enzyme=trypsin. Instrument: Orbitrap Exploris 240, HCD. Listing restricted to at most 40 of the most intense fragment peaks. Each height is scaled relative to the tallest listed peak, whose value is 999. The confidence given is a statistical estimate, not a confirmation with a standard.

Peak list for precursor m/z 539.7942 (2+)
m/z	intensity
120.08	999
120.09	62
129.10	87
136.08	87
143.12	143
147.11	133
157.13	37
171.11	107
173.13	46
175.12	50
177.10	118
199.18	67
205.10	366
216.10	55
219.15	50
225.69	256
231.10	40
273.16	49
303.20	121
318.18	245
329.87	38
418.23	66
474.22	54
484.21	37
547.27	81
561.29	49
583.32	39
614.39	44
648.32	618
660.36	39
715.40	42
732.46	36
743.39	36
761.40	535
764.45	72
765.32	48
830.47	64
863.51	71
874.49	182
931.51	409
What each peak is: y1 147.11 | y3 303.20 | y4 418.23 | y5 547.27 | y6 648.32 | y7 761.40 | y8 874.49 | y9 931.51 | b2 205.10 | b3 318.18 | y1-H2O 129.10 | y7-H2O 743.39 | a2 177.10 | internal GL-CO 143.12 | internal GL 171.11 | internal TE 231.10 | F immonium 120.08
Call: FGLLTEDGVK (confidence 99%)
Mods: none
Elemental formula: C49H79N11O16
Theoretical neutral mass: 1077.5706 Da
Precursor error: +3.0 ppm
Cleavages seen: 8 of 9
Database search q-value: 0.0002
Observed mass: 1077.574 Da